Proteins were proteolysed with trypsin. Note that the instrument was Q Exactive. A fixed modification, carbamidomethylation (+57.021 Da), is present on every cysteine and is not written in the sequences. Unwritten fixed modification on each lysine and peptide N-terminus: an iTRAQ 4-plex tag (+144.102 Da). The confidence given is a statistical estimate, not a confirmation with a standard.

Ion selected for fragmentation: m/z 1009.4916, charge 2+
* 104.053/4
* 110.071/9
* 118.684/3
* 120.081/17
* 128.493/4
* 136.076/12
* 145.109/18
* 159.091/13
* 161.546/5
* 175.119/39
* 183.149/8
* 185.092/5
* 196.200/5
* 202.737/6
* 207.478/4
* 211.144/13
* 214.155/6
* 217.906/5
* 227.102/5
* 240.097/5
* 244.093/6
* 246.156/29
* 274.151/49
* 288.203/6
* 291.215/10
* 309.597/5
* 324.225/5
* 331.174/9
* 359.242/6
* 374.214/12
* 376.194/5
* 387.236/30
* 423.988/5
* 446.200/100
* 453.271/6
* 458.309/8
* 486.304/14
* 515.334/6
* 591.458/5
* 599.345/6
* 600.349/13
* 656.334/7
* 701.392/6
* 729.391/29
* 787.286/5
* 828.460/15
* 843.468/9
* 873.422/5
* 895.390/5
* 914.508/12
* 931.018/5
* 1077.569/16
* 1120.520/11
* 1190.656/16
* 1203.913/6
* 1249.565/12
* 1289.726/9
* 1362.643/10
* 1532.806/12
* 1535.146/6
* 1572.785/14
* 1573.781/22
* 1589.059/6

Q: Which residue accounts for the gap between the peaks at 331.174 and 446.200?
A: The interval measures 115.026 and matches aspartate (D), residue mass 115.027.

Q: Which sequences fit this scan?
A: EGDPLLEYSTFNFWR
Reliability: 0.99

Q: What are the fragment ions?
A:
F immonium	120.08
Y immonium	136.08
intact tag	145.11
W immonium	159.09
y1+	175.12
int(PL-CO)	183.15
int(PL)	211.14
a1+	246.16
b1+	274.15
int(PLL)	324.23
b2+	331.17
b3+	446.20
int(PLLE)	453.27
b5+	656.33
y8+	1120.52
y9+	1249.57
y10+	1362.64
y12+	1572.79
y12+ isotope	1573.78